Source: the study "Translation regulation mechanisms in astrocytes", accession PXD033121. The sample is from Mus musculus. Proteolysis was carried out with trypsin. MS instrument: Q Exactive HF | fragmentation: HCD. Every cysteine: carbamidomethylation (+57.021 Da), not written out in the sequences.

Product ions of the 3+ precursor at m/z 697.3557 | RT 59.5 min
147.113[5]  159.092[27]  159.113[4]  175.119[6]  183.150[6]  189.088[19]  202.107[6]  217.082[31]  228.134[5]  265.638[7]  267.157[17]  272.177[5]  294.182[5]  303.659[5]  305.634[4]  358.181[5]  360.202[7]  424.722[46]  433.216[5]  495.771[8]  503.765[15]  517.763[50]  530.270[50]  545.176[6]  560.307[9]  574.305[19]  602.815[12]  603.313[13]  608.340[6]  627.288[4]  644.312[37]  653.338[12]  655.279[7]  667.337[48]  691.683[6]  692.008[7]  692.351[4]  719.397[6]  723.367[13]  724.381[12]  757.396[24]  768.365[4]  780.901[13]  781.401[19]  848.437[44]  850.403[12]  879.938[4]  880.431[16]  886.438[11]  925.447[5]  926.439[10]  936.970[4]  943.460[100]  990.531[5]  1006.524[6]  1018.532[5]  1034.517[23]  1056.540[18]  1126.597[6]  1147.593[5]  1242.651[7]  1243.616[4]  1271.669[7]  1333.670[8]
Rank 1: no peptide assigned
Neutral mass: 2089.045 Da